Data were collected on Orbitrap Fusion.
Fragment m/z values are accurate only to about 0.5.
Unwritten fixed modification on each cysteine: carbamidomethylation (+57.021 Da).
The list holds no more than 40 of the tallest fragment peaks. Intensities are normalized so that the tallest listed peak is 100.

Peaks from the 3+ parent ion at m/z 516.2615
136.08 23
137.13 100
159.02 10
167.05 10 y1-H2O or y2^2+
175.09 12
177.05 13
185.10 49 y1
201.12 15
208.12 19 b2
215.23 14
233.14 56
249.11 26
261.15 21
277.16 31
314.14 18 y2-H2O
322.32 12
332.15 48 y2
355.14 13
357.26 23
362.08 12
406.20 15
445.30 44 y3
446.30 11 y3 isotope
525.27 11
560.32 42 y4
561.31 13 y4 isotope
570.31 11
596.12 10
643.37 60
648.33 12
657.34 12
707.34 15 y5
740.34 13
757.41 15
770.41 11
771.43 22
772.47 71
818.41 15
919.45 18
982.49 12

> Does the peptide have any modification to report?
Yes, it is modified: a heavy SILAC label on K2, oxidation on M8 and a heavy SILAC label on R12.

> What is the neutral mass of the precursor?
The value is 1545.763 Da, the product of (m/z − 1.00728) and 3.

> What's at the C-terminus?
Arginine, written R.

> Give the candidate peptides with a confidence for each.
AK(+8)FEELNM(ox)DLFR(+10) (99%)

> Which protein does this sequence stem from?
Endoplasmic reticulum chaperone BiP (HSPA5, P11021), residues 325 to 336.

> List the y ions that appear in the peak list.
y1, y2, y3, y4 and y5.

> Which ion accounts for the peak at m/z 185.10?
The signal at m/z 185.10 is annotated y1: the last residue (R), charge 1+.

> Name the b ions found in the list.
b2.